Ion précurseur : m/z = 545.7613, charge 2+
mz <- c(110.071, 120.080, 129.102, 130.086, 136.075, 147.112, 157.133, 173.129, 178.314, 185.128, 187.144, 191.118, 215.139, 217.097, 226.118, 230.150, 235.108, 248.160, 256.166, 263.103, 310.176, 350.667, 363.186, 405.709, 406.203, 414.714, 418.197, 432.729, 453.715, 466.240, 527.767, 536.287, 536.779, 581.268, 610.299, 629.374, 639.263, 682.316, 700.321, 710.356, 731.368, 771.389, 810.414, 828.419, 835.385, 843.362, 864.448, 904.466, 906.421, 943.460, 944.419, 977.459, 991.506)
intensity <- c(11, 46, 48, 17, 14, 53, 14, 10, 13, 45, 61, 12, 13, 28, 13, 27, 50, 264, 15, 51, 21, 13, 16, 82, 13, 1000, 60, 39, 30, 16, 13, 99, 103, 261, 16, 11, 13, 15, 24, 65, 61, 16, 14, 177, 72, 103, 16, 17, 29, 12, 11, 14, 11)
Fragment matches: y1 +K (147.11), y2 +T (248.16), y3 +D (363.19), y6 +PRD (731.37), y7 +P (828.42), y7^2+ (414.71), b2 +FD (263.10), b7 (843.36), b8 +T (944.42), y1-H2O (129.10), y1-NH3 (130.09), y2-H2O (230.15), y7-H2O (810.41), y7-H2O^2+ (405.71), y7-NH3^2+ (406.20), a2 (235.11), int(DPPR) (466.24), int(PPRDD) (581.27), int(PPRDDT) (682.32), immonium F (120.08)
Top candidate: FDPPRDDTK, probability 99%
PTMs: none
Calculated mass: 1089.5091 Da
Precursor mass error: -1.0 ppm
Backbone bonds with an ion: 5 of 8
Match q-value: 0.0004
Precursor neutral mass: 1089.508 Da
Peptide ends: one end was not made by the enzyme
Order not fixed by the main ion series: F1-D2, P4-D6

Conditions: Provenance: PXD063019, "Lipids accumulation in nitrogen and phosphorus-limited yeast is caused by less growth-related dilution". Species in the dataset: Yarrowia lipolytica and Rhodotorula toruloides. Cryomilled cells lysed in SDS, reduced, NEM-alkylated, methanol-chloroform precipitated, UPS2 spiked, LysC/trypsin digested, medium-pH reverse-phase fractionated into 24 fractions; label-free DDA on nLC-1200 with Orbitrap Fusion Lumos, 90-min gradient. Proteins were cut into peptides with trypsin. Fragmentation method: HCD.